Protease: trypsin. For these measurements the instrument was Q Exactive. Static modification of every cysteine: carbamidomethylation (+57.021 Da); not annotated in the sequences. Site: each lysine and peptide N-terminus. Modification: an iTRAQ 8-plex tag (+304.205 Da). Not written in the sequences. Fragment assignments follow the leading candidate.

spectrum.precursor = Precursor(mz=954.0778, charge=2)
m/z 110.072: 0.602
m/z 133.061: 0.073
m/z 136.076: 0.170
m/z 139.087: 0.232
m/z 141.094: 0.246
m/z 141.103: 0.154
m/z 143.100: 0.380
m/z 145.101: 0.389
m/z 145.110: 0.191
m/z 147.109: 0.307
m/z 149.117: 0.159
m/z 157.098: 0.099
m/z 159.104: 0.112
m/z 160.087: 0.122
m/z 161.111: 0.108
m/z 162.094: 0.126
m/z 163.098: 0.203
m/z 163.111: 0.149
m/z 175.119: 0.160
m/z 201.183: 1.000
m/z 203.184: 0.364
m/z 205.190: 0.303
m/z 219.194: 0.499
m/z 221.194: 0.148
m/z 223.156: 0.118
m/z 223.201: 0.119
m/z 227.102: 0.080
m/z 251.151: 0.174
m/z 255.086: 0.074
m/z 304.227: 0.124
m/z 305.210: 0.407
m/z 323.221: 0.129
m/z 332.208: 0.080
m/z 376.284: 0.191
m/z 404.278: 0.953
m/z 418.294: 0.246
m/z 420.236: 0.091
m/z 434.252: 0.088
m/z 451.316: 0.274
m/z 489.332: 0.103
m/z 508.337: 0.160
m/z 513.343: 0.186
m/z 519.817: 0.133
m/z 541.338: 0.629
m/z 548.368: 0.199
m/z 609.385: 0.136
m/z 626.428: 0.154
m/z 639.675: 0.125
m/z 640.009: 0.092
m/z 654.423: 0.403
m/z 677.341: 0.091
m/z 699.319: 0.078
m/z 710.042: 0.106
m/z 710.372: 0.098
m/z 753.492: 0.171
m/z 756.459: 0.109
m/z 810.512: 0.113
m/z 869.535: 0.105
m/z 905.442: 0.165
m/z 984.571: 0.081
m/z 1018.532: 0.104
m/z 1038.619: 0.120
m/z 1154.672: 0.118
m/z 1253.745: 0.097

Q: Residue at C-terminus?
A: Lysine [K].

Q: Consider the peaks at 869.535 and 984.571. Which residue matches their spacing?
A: Subtraction gives 115.036, which matches the residue mass of aspartate (D) (115.027).

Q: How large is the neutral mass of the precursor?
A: 1906.141 Da, where the mass equals 2 times (m/z − 1.00728).

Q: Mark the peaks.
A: y1 +K at 451.32; y2 +G at 508.34; y3 +T at 609.39; y4 +F at 756.46; y5 +I at 869.54; y6 +D at 984.57; y8 +GI at 1154.67; y9 +V at 1253.75; b1 +V at 404.28; b2 +H at 541.34; b3 +L at 654.42; b4 +V at 753.49; b5 +G at 810.51; b7 +ID at 1038.62; b7(2+) at 519.82; a1 at 376.28; a2 at 513.34; a3 at 626.43; immonium H at 110.07; whole tag at 305.21

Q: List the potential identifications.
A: VHLVGIDIFTGK, 99%